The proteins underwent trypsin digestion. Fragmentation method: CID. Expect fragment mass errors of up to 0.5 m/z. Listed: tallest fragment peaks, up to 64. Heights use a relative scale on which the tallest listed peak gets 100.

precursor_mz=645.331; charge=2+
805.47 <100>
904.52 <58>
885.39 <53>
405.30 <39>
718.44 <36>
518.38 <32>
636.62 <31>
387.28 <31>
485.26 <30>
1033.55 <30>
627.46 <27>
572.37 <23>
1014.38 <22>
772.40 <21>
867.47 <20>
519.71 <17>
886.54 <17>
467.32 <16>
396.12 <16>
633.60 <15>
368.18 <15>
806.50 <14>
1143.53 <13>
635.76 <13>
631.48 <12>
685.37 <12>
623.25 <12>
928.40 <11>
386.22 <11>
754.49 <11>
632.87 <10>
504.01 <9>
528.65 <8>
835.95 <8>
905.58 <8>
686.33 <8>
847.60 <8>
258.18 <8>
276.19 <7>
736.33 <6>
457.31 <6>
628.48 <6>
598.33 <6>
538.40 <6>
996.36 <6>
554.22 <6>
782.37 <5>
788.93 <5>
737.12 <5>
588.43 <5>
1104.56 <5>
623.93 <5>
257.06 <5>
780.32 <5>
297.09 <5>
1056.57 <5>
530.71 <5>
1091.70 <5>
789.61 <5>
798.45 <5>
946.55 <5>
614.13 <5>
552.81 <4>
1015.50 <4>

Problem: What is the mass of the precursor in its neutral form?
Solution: In daltons, 1288.647, from (m/z − 1.00728) × 2.

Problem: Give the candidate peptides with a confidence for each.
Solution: GGAAEVSSILEEK
Confidence in the match: high
Other candidates: nothing close

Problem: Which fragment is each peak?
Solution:
276.19  y2
405.30  y3
518.38  y4
631.48  y5
718.44  y6
805.47  y7
904.52  y8
1033.55  y9
1104.56  y10
552.81  y10²⁺
588.43  y11²⁺
257.06  b4
386.22  b5
485.26  b6
572.37  b7
772.40  b9
885.39  b10
1143.53  b12
258.18  y2-H2O
368.18  b5-H2O
467.32  b6-H2O
554.22  b7-H2O
754.49  b9-H2O
867.47  b10-H2O
457.31  a6
636.62  parent-H2O²⁺
806.50  y7 13C
905.58  y8 13C

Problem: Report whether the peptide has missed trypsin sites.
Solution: No.

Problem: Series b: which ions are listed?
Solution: b4, b5, b6, b7, b9, b10 and b12.

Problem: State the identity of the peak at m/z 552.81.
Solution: The peak at m/z 552.81 comes from y10²⁺, that is, the last 10 residues (AEVSSILEEK), charge 2+.